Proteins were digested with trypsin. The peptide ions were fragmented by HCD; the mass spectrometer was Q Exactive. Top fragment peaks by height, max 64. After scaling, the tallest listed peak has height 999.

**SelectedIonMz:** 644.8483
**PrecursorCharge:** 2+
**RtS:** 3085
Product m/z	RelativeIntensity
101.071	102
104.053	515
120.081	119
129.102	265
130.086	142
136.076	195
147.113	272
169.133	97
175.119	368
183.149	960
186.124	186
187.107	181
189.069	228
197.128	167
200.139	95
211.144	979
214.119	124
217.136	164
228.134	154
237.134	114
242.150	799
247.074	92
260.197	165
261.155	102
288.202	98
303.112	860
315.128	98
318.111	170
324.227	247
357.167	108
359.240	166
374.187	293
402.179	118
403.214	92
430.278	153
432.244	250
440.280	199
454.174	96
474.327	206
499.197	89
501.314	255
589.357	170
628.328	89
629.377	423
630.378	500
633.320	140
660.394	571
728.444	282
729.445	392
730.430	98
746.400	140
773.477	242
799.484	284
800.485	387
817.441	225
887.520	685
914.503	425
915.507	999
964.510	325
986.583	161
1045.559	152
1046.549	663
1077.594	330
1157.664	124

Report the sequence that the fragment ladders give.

The precursor is at m/z 644.8483, its charge is 2+, and its neutral mass is 1287.682 Da.

y ions read from the C-terminal end; the starting point is water plus a proton (19.018):
y1 147.113: +128.095 = K
y2 260.197: +113.084 = L/I
y4 474.327: +214.130 = a gap, perhaps L/I + T
y5 589.357: +115.030 = D
y6 660.394: +71.037 = A
y7 773.477: +113.083 = L/I
y8 887.520: +114.043 = N
y9 986.583: +99.063 = V
Between the last y ion and the whole peptide (MH+): 302.11 = a gap (residues unknown)

b ions read from the N-terminal end; the starting point is a proton (1.007):
b2 189.069: +188.062 = a gap, perhaps G + M, or S + T
b3 303.112: +114.043 = N
b4 402.179: +99.067 = V

From these steps alone: <188.062>NVNLAD<214.130>LK. I and L are not distinguished.

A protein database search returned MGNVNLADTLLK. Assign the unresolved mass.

188.062: MG, 188.062 by calculation
214.130: TL, 214.132 by calculation
Whole peptide: calculated 1287.686 Da, measured 1287.682.

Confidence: almost certain, 99%
Ion assignments:
- 104.053: imm M
- 129.102: y1-H2O
- 130.086: y1-NH3
- 147.113: y1
- 189.069: b2
- 260.197: y2
- 303.112: b3
- 374.187: a4
- 402.179: b4
- 474.327: y4
- 499.197: b5-NH3
- 589.357: y5
- 660.394: y6
- 773.477: y7
- 887.520: y8
- 986.583: y9